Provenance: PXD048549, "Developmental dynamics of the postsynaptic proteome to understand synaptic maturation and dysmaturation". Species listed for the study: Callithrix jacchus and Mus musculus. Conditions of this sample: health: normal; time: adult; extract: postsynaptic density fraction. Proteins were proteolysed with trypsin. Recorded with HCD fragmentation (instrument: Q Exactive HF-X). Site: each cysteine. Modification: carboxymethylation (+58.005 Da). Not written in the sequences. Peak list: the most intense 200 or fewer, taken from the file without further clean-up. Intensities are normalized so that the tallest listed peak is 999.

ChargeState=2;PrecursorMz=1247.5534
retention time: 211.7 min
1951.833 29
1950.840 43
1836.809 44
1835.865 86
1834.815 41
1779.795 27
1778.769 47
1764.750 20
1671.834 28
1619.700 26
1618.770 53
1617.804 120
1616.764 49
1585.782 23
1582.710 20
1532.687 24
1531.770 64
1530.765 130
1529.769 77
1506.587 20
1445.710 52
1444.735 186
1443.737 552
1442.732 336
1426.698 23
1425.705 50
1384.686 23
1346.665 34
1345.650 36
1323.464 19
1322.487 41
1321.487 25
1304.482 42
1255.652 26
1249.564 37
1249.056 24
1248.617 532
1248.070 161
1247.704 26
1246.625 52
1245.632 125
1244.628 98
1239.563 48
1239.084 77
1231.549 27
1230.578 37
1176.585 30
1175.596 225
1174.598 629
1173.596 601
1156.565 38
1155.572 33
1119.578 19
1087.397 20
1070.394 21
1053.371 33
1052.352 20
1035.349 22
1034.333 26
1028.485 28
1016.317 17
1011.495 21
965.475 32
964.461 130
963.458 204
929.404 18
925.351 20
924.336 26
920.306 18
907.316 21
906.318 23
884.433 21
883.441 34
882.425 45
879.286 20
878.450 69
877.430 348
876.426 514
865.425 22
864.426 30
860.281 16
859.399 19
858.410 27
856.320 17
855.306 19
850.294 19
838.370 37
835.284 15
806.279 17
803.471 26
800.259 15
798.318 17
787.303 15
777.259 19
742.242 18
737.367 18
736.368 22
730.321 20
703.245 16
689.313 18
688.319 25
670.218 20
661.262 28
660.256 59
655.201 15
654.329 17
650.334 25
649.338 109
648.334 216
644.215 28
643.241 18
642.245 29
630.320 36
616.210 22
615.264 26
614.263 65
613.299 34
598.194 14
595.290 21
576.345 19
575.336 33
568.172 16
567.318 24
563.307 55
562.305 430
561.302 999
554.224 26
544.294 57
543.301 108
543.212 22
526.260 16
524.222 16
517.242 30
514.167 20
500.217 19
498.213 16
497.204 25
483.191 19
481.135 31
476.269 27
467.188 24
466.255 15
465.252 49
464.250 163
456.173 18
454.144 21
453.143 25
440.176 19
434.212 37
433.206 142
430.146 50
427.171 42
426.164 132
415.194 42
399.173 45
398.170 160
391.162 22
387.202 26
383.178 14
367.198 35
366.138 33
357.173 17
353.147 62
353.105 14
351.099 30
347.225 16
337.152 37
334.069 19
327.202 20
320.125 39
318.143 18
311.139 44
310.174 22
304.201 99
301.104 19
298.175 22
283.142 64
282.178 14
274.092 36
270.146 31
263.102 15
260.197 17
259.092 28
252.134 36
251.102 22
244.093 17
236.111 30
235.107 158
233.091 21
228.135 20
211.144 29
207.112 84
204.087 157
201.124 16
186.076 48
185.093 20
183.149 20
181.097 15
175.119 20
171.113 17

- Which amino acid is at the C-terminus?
  K = lysine.

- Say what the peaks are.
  {"183.15": "int(PL-CO)", "185.09": "int(SP)", "201.12": "int(LS)", "207.11": "a_2", "211.14": "int(PL)", "235.11": "b_2", "236.11": "b_2 13C", "252.13": "int(PPG)", "263.10": "int(FN(deam))", "270.15": "int(PTA)", "282.18": "int(APL)", "283.14": "int(YF-CO)", "298.18": "int(PLS)", "310.17": "y_2", "311.14": "int(YF)", "318.14": "int(PGY)", "320.13": "int(FN(deam)G)", "334.07": "int(N(deam)GC)", "357.17": "int(SPTA)", "367.20": "y_3", "398.17": "b_3", "399.17": "b_3 13C", "415.19": "int(PPGY)", "426.16": "int(YFN(deam))", "427.17": "int(YFN(deam)) 13C", "464.25": "y_4", "465.25": "y_4 13C", "466.26": "y_4 13C2", "481.14": "int(FN(deam)GC)", "497.20": "int(AYFN(deam))", "561.30": "y_5", "562.31": "y_5 13C", "563.31": "y_5 13C2", "613.30": "int(PLSPMS)", "630.32": "y_6-H2O", "648.33": "y_6", "649.34": "y_6 13C", "660.26": "b_5", "661.26": "b_5 13C", "858.41": "y_8-H2O", "859.40": "y_8-NH3", "860.28": "b_7-H2O", "876.43": "y_8", "877.43": "y_8 13C", "963.46": "y_9", "964.46": "y_9 13C", "1052.35": "b_9", "1155.57": "y_11-H2O", "1156.57": "y_11-NH3", "1173.60": "y_11", "1174.60": "y_11 13C", "1175.60": "y_11 13C2", "1244.63": "y_12", "1245.63": "y_12 13C", "1246.63": "y_12 13C2", "1304.48": "b_12-NH3", "1321.49": "b_12", "1322.49": "b_12 13C", "1425.71": "y_14-NH3", "1426.70": "y_14-NH3 13C", "1442.73": "y_14", "1443.74": "y_14 13C", "1444.74": "y_14 13C2", "1529.77": "y_15", "1530.77": "y_15 13C", "1531.77": "y_15 13C2", "1834.82": "y_18"}

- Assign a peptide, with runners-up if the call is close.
  YAYFN(deam)GCSSPTAPLSPMSPPGYK, strong, 95%

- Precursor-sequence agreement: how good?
  Error in ppm: +2.2 (calculated m/z 1247.5507).

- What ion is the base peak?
  The peak at m/z 561.302 comes from y_5, that is, the last 5 residues (PPGYK), charge 1+.